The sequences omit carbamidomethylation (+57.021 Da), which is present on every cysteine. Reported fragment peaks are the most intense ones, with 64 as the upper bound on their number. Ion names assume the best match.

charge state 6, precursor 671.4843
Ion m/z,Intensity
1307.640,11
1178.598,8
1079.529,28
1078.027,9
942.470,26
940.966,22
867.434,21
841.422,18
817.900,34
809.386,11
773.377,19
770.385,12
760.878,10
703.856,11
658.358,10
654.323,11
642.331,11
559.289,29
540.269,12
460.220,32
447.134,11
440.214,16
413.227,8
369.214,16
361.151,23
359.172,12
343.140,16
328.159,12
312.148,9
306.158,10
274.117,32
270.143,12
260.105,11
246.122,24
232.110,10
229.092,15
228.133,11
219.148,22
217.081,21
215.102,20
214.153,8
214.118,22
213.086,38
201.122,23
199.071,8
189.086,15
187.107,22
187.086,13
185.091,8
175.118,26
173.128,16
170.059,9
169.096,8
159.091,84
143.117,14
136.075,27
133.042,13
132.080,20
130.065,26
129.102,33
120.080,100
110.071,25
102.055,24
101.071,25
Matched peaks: 175.118 y1, 413.227 y3, 642.331 y5, 770.385 y6, 841.422 y7, 942.470 y8, 1079.529 y9, 540.269 y9++, 1178.598 y10, 1307.640 y11, 654.323 y11++, 703.856 y12++, 760.878 y13++, 817.900 y14++, 867.434 y15++, 940.966 y16++, 201.122 b2, 361.151 b3, 460.220 b4, 559.289 b5, 658.358 b6, 773.377 b7, 809.386 y14-NH3++, 343.140 b3-H2O, 173.128 a2, 169.096 internal VS-H2O, 185.091 internal DP-CO, 187.107 internal VS, 189.086 internal SE-CO, 199.071 internal SE-H2O, 213.086 internal DP, 214.118 internal VN, 215.102 internal VD, 217.081 internal SE, 228.133 internal VQ, 229.092 internal NN, 232.110 internal CV-CO, 246.122 internal SW-CO, 260.105 internal CV, 274.117 internal SW, 328.159 internal VNN, 359.172 internal CVV, 440.214 internal PDVQ, 447.134 internal SEDD, 101.071 immonium Q, 102.055 immonium E, 110.071 immonium H, 120.080 immonium F, 133.042 immonium C(cam), 159.091 immonium W
Call: VTCVVVDVSEDDPDVQISWFVNNVEVHTAQTQTHR - probable
PTMs: only the fixed ones; Share of listed intensity explained: 82%; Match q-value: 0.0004

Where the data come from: Sample origin: Homo sapiens. Digestion: trypsin. Fragmentation by HCD; spectra measured on Q Exactive.